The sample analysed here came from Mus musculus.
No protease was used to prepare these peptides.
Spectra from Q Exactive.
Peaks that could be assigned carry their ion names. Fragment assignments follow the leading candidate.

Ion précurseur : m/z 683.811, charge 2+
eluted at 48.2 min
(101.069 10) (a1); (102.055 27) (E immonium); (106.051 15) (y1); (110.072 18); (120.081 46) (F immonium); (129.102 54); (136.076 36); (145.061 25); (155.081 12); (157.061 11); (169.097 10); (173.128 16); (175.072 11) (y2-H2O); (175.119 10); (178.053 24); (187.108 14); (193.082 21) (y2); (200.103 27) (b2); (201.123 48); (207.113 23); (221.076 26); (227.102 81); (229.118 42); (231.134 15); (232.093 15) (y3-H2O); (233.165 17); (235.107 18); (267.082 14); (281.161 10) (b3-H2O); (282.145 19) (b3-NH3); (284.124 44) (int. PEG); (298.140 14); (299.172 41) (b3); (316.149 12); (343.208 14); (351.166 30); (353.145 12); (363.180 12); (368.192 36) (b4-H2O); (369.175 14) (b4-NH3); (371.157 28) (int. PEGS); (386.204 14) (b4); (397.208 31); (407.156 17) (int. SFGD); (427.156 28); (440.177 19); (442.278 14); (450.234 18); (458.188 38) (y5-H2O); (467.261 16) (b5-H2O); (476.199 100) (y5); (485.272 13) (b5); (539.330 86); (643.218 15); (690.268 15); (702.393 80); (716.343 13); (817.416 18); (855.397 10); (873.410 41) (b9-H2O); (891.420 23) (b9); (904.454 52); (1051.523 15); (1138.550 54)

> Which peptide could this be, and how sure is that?
QAVSVSFGDPEGSS
Confidence: 0.99
Further peaks fit a co-eluting peptide: VESFSDYPPLGR (2+, m/z 683.84): 175.119 y1; 229.118 b2; 316.149 b3; 442.278 y4; 539.330 y5; 702.393 y6; 817.416 y7; 904.454 y8; 1051.523 y9; 1138.550 y10